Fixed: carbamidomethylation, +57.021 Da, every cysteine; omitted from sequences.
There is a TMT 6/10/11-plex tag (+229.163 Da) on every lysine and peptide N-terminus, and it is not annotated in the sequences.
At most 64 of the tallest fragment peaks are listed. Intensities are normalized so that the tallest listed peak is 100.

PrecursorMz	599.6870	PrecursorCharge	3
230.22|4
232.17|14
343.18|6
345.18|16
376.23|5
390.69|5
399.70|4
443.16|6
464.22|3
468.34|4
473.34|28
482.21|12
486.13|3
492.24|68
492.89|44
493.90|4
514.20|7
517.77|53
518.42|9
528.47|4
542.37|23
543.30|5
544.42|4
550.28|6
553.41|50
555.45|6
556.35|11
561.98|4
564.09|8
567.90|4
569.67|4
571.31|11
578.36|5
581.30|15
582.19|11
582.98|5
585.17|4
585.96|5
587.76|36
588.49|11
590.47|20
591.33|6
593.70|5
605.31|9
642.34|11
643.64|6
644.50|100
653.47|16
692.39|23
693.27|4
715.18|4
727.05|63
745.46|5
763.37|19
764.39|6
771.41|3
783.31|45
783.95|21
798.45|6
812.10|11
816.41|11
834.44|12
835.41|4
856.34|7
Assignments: 232.17 (y2), 343.18 (b1), 345.18 (y3), 473.34 (b7-H2O++), 482.21 (b7++ or y9-H2O++), 492.24 (y4), 517.77 (b8++), 553.41 (b9++), 578.36 (y11++), 587.76 (b10-H2O++), 605.31 (y5), 642.34 (b4), 644.50 (b11-H2O++), 653.47 (b11++), 692.39 (y6), 693.27 (y6 13C), 727.05 (b12++), 763.37 (y7), 764.39 (y7 13C), 783.31 (b13++), 798.45 (b6-H2O), 812.10 (b14++), 816.41 (b6), 834.44 (y8), 835.41 (y8 13C)
Top hit: ISLVSSFAASLFLGR (firm)
Formula: C81[13C]4H138N19[15N]O22
Mass error: -0.4 ppm
Matched intensity: 67%
Backbone bonds with an ion: 11 of 14
Source protein: Xylulose kinase (Xylb, Q3MIF4)
Position in protein: 193-207
Stretches of unproven order: S2-V4

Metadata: The sample material stems from Rattus norvegicus. Experimental condition: strain: Han Wistar (RjHan:WI); time: 12 weeks on diet; diet: CDAA and CSAA animals mixed in one TMT plex. Proteolysis: trypsin. Instrument = Orbitrap Fusion Lumos; fragmentation = CID. Expect fragment mass errors of up to 0.5 m/z.